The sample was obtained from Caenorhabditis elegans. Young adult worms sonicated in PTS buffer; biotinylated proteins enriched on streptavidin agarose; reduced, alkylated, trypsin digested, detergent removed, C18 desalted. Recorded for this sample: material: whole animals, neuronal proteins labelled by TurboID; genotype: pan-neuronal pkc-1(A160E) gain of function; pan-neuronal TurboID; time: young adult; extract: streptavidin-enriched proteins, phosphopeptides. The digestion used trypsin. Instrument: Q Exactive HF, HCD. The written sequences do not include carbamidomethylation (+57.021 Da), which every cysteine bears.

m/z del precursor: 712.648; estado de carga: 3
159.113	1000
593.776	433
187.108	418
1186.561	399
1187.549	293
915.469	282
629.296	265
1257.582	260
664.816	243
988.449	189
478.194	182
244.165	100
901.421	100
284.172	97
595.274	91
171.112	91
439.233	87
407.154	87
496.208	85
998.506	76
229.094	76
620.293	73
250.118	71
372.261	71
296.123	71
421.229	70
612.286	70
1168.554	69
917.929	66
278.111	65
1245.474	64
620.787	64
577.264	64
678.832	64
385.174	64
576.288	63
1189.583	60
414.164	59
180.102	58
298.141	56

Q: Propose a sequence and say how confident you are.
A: SVES[+79.9663]PEAVAPTSSTYEHHK (confident)

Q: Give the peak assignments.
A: a2 at 159.113 | internal AV at 171.112 | b2 at 187.108 | y2 at 284.172 | b3-H2O at 298.141 | b4-H3PO4 at 385.174 | y3 at 421.229 | y10^2+ at 593.776 | y11-H2O^2+ at 620.293 | y11-NH3^2+ at 620.787 | y11^2+ at 629.296 | y12^2+ at 678.832 | y7 at 901.421 | y8 at 988.449 | y10-H2O at 1168.554 | y10 at 1186.561 | y11 at 1257.582

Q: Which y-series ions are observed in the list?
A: y2, y3, y7, y8, y10, y11 and y12.

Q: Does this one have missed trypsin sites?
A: None present.

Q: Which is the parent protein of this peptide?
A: WD repeat-containing protein 20 homolog (wdr-20, D9N129), residues 101 to 119.